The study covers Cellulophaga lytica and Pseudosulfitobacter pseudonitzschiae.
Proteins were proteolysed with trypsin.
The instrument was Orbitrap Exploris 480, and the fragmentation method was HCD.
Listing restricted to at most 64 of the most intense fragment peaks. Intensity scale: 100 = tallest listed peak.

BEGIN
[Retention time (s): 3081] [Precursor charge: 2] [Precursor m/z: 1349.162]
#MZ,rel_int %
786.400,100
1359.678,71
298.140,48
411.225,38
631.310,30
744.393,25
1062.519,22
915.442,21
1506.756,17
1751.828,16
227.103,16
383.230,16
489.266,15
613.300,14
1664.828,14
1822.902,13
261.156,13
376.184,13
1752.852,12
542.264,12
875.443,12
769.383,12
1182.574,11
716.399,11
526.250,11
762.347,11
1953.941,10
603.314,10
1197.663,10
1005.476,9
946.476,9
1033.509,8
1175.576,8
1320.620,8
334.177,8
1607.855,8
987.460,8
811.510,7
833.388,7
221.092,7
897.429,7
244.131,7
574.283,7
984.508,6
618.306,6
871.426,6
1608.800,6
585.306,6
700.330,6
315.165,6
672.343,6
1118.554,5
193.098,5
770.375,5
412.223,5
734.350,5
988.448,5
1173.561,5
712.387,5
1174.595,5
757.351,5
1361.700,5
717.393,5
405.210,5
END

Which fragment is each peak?
y2 +NK = 261.156 | y3 +D = 376.184 | y4 +I = 489.266 | y5 +E = 618.306 | y7 +PA = 786.400 | y8 +E = 915.442 | y9 +F = 1062.519 | y10 +L = 1175.576 | y12 +PS = 1359.678 | y13 +F = 1506.756 | y15 +GT = 1664.828 | y16 +S = 1751.828 | y17 +A = 1822.902 | y18 +M = 1953.941 | y22^2+ = 1182.574 | b2 +GY = 221.092 | b3 +L = 334.177 | b6 +PEA = 631.310 | b7 +I = 744.393 | b8 +M = 875.443 | b9 +A = 946.476 | b10 +S = 1033.509 | y2-NH3 = 244.131 | y7-NH3 = 769.383 | y8-H2O = 897.429 | b5-H2O = 542.264 | b6-H2O = 613.300 | b12-H2O = 1173.561 | b13-H2O = 1320.620 | a2 = 193.098 | a6 = 603.314 | a7 = 716.399 | int. PE = 227.103 | int. PEA = 298.140 | int. LPEA = 411.225 | int. PAEID = 526.250

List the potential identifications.
GYLPEAIMASGTFPSLFEPAEIDNK
Confidence in the match: high, 99%
Not ruled out: none

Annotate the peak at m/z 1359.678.
The ion observed at m/z 1359.678 is y12. It represents the last 12 residues (PSLFEPAEIDNK), charge 1+.

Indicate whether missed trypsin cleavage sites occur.
Zero.